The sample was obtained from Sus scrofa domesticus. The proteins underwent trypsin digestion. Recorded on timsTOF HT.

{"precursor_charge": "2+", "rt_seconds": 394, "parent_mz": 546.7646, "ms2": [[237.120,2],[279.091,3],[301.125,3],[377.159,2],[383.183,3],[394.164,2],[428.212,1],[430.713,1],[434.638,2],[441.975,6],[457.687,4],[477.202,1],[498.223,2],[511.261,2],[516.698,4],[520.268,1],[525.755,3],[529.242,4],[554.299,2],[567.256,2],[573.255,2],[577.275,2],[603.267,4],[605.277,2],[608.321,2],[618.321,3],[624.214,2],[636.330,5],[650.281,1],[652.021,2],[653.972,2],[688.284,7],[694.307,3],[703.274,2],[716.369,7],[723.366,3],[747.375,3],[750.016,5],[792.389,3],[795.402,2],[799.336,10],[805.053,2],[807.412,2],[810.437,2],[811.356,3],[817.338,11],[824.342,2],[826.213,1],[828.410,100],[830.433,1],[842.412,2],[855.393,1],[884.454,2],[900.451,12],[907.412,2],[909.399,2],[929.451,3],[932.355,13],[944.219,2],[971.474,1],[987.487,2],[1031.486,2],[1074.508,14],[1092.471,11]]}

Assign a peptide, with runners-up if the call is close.
YTPKPEPSSS
ID confidence: secure

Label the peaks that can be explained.
828.410	y8
900.451	b8
716.369	b6
603.267	y6
929.451	y9
498.223	PEPSS internal
795.402	b7-H2O
237.120	a2
987.487	b9

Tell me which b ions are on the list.
b6, b8 and b9.

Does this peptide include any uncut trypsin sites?
None present.

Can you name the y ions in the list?
y6, y8 and y9.

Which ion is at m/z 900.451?
For m/z 900.451, the assignment is b8: the first 8 residues (YTPKPEPS), charge 1+.